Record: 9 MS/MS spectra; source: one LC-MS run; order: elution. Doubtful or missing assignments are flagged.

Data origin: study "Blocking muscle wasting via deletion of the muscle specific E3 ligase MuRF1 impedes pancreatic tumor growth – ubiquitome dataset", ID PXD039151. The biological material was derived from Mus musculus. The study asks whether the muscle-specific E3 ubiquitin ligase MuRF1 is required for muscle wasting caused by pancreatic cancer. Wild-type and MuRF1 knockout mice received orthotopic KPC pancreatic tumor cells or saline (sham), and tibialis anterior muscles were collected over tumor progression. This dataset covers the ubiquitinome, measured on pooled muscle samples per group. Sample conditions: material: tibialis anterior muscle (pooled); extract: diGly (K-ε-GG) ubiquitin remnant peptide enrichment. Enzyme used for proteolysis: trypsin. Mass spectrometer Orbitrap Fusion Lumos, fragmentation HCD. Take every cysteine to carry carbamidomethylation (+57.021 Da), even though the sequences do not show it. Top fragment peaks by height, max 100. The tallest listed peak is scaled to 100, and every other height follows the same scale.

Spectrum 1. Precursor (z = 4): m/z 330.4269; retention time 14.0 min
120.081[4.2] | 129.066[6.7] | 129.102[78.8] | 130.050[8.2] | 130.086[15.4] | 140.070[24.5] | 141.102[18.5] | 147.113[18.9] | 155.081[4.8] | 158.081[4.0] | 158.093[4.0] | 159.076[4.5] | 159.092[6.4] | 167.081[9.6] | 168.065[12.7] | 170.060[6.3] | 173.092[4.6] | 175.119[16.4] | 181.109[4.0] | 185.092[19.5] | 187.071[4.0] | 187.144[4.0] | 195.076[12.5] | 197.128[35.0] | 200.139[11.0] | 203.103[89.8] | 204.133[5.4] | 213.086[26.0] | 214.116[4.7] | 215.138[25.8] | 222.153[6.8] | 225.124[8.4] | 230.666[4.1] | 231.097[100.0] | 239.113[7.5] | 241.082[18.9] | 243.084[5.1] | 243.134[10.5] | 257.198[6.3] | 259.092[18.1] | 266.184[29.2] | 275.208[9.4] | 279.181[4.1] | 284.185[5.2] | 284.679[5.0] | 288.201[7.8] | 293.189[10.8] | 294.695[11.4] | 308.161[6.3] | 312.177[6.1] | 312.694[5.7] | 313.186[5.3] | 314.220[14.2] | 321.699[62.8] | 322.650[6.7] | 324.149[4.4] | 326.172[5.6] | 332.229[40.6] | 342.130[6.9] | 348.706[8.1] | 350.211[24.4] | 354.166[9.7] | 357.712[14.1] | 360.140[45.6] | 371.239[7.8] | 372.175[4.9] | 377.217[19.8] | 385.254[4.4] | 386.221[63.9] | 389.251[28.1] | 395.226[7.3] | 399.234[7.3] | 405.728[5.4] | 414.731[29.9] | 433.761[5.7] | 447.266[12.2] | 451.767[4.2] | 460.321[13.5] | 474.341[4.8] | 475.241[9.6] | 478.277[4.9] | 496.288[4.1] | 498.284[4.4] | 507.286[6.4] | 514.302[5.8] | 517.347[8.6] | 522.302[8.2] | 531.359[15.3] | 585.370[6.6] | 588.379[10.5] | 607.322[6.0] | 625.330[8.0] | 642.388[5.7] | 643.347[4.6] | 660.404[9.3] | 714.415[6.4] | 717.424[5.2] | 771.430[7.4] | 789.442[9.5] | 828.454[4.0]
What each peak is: 231.097: b2; 203.103: a2; 129.102: y1-H2O; 360.140: b3; 414.731: y6-H2O 2+; 389.251: y2; 213.086: b2-H2O; 350.211: y5-H2O 2+; 147.113: y1; 130.086: y1-NH3; 294.695: y4 2+; 588.379: y4; 354.166: internal-EEL-H2O; 517.347: y3; 371.239: y2-H2O; 342.130: b3-H2O; 326.172: p-NH3 4+; 717.424: y5; 372.175: internal-EEL; 828.454: y6-H2O
First choice: TEELEEAKK[GG]K (confidence 0.80) or TEELEEAK[GG]KK (confidence 0.20)
The fragments leave the site open.

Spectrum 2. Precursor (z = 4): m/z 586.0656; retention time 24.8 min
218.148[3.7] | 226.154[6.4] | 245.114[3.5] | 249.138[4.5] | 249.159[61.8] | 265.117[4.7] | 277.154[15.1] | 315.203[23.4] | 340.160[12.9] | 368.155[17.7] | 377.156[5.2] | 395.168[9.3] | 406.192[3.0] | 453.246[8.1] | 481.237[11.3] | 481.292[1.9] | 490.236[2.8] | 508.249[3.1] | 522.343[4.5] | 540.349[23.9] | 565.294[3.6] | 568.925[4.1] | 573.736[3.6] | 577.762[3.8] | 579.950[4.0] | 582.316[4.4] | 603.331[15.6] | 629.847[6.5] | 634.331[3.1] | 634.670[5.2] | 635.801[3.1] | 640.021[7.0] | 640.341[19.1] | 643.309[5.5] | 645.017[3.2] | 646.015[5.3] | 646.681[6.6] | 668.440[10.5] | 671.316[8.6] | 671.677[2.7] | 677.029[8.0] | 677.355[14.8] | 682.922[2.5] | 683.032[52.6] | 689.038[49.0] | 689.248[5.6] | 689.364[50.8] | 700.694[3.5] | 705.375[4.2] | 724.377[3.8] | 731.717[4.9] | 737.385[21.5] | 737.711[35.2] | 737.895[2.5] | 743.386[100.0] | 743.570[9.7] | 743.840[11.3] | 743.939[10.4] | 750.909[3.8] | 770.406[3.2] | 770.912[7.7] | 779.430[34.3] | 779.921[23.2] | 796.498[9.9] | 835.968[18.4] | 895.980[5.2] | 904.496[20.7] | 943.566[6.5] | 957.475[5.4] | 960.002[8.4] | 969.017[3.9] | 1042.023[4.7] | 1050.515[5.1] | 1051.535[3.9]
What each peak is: 743.386: y18 3+; 249.159: a2; 689.038: y17 3+; 779.430: y13 2+; 540.349: y5; 315.203: y3; 904.496: y15 2+; 835.968: y14 2+; 603.331: y15 3+; 277.154: b2; 668.440: y6; 796.498: y7; 395.168: internal-EQH; 671.316: b5; 960.002: y16-NH3 2+; 770.912: y13-NH3 2+; 629.847: y11 2+; 943.566: y8; 226.154: internal-KP; 646.015: y16 3+; 895.980: y15-NH3 2+; 377.156: internal-EQH-H2O; 750.909: y12 2+; 218.148: y2; 770.406: y13-H2O 2+; 508.249: internal-EQHL; 406.192: b3
First choice: LYEQHLGK[GG]SNNFQKPKPAK (confidence 0.99)

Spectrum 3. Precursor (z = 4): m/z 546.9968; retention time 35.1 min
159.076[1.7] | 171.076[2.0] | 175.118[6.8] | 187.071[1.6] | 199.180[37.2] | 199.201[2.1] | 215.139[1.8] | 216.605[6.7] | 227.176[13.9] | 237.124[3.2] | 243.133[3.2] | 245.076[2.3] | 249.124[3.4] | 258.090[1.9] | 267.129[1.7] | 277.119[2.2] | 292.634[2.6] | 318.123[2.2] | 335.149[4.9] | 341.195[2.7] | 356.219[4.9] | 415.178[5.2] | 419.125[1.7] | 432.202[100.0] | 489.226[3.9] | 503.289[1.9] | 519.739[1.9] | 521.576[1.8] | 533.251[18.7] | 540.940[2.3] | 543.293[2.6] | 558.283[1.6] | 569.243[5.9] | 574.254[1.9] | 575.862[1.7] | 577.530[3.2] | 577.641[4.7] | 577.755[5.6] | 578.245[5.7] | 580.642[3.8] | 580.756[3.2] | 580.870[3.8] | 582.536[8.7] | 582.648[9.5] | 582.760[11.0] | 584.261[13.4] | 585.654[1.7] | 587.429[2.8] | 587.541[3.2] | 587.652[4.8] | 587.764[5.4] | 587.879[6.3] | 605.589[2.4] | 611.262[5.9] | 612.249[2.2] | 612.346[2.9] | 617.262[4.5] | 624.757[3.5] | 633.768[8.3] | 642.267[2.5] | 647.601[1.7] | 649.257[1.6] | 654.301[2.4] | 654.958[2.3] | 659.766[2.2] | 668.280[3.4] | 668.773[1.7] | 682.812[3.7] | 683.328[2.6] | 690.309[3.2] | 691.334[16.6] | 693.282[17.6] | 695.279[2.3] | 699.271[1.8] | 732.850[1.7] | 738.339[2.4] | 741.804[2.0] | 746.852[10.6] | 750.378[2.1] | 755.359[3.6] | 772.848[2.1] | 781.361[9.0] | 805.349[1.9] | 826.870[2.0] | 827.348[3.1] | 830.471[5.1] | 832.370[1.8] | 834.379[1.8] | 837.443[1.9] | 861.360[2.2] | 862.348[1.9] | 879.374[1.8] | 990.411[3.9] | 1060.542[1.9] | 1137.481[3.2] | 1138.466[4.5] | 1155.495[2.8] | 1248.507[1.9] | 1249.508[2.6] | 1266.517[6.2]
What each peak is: 432.202: y3; 199.180: a2; 533.251: y4; 693.282: y5; 227.176: b2; 746.852: b12 2+; 175.118: y1; 216.605: y3 2+; 415.178: y3-NH3; 335.149: y2; 356.219: b3; 682.812: b11 2+; 249.124: internal-EF-CO; 243.133: internal-IE; 738.339: b12-NH3 2+; 654.301: b10 2+; 318.123: y2-NH3; 277.119: internal-EF; 826.870: b13 2+; 503.289: b4; 1060.542: b8; 258.090: internal-PC; 215.139: internal-IE-CO; 267.129: y4 2+
First choice: LIEFYKHESCGQCTPCR (confidence 0.99)

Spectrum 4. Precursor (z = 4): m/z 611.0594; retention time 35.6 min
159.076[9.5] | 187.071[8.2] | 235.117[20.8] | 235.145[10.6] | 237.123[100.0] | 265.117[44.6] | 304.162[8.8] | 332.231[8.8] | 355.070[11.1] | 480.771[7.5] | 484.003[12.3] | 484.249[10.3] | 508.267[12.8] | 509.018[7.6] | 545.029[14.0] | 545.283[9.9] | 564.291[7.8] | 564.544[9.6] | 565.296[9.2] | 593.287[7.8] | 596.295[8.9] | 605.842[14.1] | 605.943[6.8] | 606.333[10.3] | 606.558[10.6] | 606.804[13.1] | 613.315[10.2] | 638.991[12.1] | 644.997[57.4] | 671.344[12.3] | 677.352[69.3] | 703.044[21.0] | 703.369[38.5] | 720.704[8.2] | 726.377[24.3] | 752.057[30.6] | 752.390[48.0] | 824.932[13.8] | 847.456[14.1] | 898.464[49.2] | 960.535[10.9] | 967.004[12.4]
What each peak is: 237.123: a2; 677.352: y18 3+; 644.997: y17 3+; 898.464: y16 2+; 265.117: b2; 726.377: y19 3+; 605.842: y11 2+; 545.029: y19 4+; 824.932: y15 2+; 606.804: p-NH3 4+; 508.267: y18 4+; 967.004: y17 2+; 606.558: p-H2O 4+; 545.283: y19 4+ 13C; 159.076: internal-SA
First choice: TYFPHFDVSHGSAQVKGHGKK[GG] (confidence 0.65) or TYFPHFDVSHGSAQVK[GG]GHGKK (confidence 0.20) or TYFPHFDVSHGSAQVKGHGK[GG]K (confidence 0.05)
The fragments leave the site open.

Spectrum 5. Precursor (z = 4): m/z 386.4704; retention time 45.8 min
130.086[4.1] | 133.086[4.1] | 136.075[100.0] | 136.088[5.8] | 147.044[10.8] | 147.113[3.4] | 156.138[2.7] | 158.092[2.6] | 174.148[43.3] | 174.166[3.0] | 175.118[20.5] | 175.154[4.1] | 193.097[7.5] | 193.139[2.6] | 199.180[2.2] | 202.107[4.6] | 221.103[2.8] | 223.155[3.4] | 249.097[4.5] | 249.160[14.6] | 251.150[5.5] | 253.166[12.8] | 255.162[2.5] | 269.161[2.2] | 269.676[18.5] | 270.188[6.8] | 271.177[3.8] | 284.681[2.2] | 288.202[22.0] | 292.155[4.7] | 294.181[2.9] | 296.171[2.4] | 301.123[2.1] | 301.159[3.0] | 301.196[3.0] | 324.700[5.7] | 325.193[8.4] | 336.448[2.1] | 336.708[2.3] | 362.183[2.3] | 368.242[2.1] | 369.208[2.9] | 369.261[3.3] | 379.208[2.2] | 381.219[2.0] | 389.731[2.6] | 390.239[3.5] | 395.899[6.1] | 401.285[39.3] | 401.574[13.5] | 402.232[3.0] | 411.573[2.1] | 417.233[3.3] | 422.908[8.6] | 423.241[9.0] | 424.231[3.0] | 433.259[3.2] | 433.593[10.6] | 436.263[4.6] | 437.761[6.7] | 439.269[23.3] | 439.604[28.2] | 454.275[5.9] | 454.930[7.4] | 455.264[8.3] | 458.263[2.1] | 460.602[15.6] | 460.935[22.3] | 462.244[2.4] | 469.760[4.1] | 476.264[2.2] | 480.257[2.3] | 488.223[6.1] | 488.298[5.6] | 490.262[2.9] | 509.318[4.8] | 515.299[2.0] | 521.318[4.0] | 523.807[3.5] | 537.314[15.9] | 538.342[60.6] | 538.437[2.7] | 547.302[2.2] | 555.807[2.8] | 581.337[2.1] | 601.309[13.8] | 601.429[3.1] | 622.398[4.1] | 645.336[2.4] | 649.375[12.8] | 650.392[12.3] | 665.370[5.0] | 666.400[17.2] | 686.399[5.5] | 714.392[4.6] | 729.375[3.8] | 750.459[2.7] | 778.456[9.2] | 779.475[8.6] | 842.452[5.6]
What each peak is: 136.075: Y immonium; 538.342: y4; 401.285: y3; 460.935: y11 3+ 13C; 288.202: y2; 175.118: y1; 269.676: y4 2+; 666.400: y5; 460.602: y11 3+; 249.160: a2; 649.375: y5-NH3; 423.241: y10 3+ 13C; 422.908: y10 3+; 779.475: y6; 325.193: y5-NH3 2+; 454.275: internal-IRPS; 251.150: internal-HL; 521.318: y4-NH3; 271.177: y2-NH3; 523.807: y9-CH4SO 2+; 223.155: internal-HL-CO; 433.259: b3; 555.807: y9 2+; 158.092: y1-NH3; 379.208: internal-LQH
First choice: YIRPSM[Oxidation]LQHLLR (confidence 0.99)

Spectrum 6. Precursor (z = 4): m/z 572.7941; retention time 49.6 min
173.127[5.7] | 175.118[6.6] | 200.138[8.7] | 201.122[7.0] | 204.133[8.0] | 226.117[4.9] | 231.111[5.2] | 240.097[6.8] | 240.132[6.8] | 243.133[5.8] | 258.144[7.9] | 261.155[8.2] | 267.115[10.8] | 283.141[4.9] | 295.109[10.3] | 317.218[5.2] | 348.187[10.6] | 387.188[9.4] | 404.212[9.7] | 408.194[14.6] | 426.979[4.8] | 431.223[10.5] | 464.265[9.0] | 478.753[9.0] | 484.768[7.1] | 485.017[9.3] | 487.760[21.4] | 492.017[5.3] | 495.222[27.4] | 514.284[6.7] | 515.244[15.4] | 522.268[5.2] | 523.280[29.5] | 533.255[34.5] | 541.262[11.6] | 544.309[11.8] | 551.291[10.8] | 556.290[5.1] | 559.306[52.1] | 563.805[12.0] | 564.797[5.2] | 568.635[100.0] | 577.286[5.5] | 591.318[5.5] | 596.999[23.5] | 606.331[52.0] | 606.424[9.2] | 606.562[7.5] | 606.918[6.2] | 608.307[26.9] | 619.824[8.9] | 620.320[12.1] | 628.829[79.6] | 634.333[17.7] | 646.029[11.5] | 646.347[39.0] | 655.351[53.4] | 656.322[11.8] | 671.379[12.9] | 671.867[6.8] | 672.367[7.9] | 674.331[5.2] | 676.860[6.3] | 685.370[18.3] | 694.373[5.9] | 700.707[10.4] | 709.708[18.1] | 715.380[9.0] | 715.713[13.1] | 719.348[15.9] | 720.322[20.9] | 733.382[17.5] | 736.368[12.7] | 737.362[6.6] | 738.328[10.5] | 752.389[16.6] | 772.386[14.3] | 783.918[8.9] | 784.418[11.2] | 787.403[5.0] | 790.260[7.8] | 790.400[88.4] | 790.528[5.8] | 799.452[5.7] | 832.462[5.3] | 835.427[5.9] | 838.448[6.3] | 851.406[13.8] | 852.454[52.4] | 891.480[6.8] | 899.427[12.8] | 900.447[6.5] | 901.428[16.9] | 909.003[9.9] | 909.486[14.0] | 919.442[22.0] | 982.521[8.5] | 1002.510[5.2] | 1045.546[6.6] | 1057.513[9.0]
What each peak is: 790.400: y7; 628.829: b11 2+; 646.347: y5; 533.255: y4; 919.442: y8; 685.370: b12 2+; 733.382: y6; 901.428: y8-H2O; 515.244: y4-H2O; 772.386: y7-H2O; 620.320: b11-NH3 2+; 404.212: y3; 387.188: y3-NH3; 464.265: b8 2+; 619.824: b11-H2O 2+; 200.138: b2; 258.144: y2-H2O; 676.860: b12-NH3 2+; 799.452: b7
First choice: AKTKLEQQVDDLEGSLEQEK (confidence 0.99)

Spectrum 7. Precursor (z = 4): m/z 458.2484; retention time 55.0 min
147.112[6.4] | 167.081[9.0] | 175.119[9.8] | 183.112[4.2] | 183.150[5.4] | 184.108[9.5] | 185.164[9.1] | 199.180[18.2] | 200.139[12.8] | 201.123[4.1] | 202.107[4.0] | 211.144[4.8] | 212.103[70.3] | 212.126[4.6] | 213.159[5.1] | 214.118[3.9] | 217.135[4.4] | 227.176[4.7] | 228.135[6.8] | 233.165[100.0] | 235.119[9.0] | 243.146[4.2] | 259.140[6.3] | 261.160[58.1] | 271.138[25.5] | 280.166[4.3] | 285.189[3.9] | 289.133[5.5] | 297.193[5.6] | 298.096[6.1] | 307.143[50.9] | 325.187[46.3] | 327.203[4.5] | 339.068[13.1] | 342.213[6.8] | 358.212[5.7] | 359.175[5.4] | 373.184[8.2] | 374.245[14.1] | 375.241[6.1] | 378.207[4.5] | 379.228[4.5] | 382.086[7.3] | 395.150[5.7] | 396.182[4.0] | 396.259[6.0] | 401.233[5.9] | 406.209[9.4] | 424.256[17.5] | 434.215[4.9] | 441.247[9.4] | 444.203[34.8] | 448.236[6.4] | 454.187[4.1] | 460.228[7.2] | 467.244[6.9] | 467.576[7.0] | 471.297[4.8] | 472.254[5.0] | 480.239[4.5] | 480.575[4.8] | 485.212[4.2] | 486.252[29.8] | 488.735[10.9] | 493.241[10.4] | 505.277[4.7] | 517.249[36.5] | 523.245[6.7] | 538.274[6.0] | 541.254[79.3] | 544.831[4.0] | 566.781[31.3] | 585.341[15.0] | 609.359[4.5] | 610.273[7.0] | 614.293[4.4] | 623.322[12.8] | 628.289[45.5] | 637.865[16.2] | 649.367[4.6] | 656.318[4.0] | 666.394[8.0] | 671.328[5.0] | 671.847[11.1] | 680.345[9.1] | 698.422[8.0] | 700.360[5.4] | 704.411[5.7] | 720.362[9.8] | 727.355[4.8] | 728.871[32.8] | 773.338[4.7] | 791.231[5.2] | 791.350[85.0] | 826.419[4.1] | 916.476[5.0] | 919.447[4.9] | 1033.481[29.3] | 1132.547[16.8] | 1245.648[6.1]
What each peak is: 233.165: a2; 791.350: y6; 541.254: y4; 212.103: internal-PN; 261.160: b2; 307.143: y2; 325.187: internal-IPN; 628.289: y5; 517.249: y7 2+; 444.203: y3; 728.871: y11 2+; 566.781: y8 2+; 486.252: y11 3+; 1033.481: y7; 199.180: internal-II-CO; 424.256: internal-PNIV; 1132.547: y8; 585.341: b5; 374.245: b3; 623.322: y9 2+; 200.139: internal-NI-CO; 493.241: internal-K[GG]YS; 720.362: y11-NH3 2+; 184.108: internal-PN-CO; 406.209: internal-K[GG]Y; 185.164: internal-IV-CO; 680.345: y10 2+; 235.119: internal-PH; 698.422: b6; 666.394: internal-PNIVK[GG]; 610.273: y5-H2O; 342.213: internal-VK[GG]; 228.135: internal-NI; 523.245: y4-H2O; 147.112: y1; 298.096: internal-HC; 1245.648: y9; 395.150: internal-PHC; 289.133: y2-H2O; 183.150: internal-IP-CO; 213.159: internal-IV; 211.144: internal-IP; 471.297: b4; 505.277: internal-VK[GG]Y; 227.176: internal-II; 773.338: y6-H2O; 327.203: internal-NIV; 243.146: b2-H2O; 485.212: internal-YSPH; 396.182: y6 2+
First choice: FIIPNIVK[GG]YSPHCK (confidence 0.99)

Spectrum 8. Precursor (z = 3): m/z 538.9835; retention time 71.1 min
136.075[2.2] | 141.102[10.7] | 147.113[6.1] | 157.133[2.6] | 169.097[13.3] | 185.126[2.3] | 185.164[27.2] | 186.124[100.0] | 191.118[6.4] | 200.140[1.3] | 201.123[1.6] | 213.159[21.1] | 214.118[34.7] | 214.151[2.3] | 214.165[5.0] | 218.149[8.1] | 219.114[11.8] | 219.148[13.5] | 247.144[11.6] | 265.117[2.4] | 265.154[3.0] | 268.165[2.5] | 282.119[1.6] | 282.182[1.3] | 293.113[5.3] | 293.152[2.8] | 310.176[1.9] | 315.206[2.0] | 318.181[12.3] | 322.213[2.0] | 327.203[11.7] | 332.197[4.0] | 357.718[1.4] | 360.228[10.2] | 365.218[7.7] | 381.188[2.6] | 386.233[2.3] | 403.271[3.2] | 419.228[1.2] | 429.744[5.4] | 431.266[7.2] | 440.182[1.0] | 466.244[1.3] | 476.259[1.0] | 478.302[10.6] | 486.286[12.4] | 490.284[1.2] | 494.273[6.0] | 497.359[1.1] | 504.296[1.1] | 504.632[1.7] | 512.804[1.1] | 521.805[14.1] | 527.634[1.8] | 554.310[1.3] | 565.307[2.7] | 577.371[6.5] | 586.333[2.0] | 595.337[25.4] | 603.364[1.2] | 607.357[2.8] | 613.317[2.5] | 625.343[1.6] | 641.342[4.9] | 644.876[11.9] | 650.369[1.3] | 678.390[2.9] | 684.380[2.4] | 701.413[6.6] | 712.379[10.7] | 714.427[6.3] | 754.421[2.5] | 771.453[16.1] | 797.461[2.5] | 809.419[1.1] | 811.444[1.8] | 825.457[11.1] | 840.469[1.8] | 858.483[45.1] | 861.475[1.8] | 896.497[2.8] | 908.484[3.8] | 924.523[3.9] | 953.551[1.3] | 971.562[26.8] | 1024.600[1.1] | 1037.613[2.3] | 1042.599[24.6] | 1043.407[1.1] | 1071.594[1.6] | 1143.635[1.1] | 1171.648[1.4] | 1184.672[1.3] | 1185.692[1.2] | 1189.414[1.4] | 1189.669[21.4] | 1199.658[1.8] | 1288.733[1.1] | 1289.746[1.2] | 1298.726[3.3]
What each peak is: 186.124: a2; 858.483: y8; 214.118: b2; 185.164: internal-VI-CO; 971.562: y9; 595.337: y11 2+; 1042.599: y10; 1189.669: y11; 213.159: internal-VI; 771.453: y7; 521.805: y10 2+; 219.148: internal-VF-CO; 486.286: y9 2+; 318.181: internal-VFA; 644.876: y12 2+; 219.114: internal-FA; 327.203: b3; 247.144: internal-VF; 478.302: y4; 360.228: internal-IVF; 218.149: y2; 365.218: y3; 431.266: internal-IVFA; 701.413: y13 2+; 577.371: y5; 191.118: internal-FA-CO; 714.427: y6; 147.113: y1; 429.744: y8 2+; 332.197: internal-FAL; 381.188: internal-SGHV; 157.133: internal-AL-CO; 754.421: y7-NH3; 386.233: y7 2+; 185.126: internal-AL; 586.333: y11-H2O 2+; 310.176: b3-NH3; 840.469: y8-H2O; 201.123: y2-NH3; 282.119: internal-SGH; 357.718: y6 2+; 1171.648: y11-H2O; 953.551: y9-H2O; 200.140: y2-H2O; 1289.746: y12 13C; 419.228: internal-FALS; 1024.600: y10-H2O; 1288.733: y12; 512.804: y10-H2O 2+
First choice: NVIVFALSGHVLFAK (confidence 0.99)

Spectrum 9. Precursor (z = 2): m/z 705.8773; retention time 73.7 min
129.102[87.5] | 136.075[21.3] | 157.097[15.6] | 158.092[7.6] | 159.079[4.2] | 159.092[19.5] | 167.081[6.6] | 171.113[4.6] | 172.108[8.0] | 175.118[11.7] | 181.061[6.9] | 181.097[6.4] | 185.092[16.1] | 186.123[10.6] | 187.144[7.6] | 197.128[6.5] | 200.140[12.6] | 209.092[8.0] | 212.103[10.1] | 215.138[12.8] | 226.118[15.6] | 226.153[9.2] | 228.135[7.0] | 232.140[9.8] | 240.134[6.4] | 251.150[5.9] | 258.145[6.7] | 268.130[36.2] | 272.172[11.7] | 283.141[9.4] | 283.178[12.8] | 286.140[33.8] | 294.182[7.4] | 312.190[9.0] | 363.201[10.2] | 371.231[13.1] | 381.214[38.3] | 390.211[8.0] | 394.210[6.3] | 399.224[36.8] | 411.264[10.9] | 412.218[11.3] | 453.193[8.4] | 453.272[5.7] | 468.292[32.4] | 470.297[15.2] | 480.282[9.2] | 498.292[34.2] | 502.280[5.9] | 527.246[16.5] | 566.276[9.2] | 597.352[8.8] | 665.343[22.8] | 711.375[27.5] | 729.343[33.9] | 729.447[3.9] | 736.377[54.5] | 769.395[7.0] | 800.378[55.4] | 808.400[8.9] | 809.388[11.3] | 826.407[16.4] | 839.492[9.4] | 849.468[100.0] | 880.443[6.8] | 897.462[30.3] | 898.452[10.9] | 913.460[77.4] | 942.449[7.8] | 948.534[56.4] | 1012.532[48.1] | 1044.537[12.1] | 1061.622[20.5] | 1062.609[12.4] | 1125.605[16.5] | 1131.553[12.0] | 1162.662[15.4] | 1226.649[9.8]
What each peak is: 849.468: y7-CH4SO; 913.460: y7; 948.534: y8-CH4SO; 800.378: y6; 736.377: y6-CH4SO; 1012.532: y8; 381.214: b4-H2O; 399.224: b4; 268.130: b3-H2O; 498.292: b5; 729.343: y5; 286.140: b3; 665.343: y5-CH4SO; 136.075: Y immonium; 1061.622: y9-CH4SO; 1125.605: y9; 185.092: b2; 157.097: a2; 1162.662: y10-CH4SO; 470.297: a5; 371.231: a4; 175.118: y1; 1226.649: y10; 480.282: b5-H2O; 566.276: y4; 312.190: internal-PTL; 453.193: y3; 158.092: y1-NH3; 294.182: internal-PTL-H2O; 258.145: a3; 167.081: b2-H2O; 502.280: y4-CH4SO
First choice: SPTLVIAYLMM[Oxidation]R (confidence 0.50) or SPTLVIAYLM[Oxidation]MR (confidence 0.50)
The fragments leave the site open.